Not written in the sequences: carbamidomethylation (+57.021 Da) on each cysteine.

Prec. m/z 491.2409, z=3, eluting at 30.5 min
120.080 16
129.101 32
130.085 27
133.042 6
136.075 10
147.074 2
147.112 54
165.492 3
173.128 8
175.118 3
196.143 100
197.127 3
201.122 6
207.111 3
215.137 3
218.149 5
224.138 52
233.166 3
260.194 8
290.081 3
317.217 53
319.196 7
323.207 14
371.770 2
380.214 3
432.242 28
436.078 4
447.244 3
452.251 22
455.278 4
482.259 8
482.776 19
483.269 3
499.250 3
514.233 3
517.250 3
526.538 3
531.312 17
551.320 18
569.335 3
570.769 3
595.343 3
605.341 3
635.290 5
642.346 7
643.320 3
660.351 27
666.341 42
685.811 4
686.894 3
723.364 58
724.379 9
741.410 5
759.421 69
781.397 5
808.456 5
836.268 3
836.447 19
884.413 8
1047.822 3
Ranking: {"SSLQTACEIYTAK": "99%"}
PTMs: only the fixed ones | Monoisotopic mass: 1470.7024 Da | Bond coverage: 7 of 12 | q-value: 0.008 | Taxon: Caenorhabditis elegans | Residues whose order the peaks leave open: S1-A6
What each peak is: 147.112 y1 | 129.101 y1-H2O | 130.085 y1-NH3 | 136.075 imm Y | 724.379 y6 | 482.259 y4 | 884.413 y7 | 319.196 y3 | 133.042 imm C(cam) | 201.122 y2-NH3 | 218.149 y2 | 595.343 y5 | 499.250 b5-H2O | 147.074 a2

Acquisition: The sample was sourced from Caenorhabditis elegans. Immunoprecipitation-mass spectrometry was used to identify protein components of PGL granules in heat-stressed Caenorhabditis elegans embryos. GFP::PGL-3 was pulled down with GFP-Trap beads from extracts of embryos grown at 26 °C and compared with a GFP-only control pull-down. Conditions of this sample: material: embryos; treatment: heat stress (26 °C); extract: GFP-Trap immunoprecipitation. The proteins had been digested by trypsin. The instrument in this experiment was Orbitrap Exploris 480; ions were fragmented by HCD.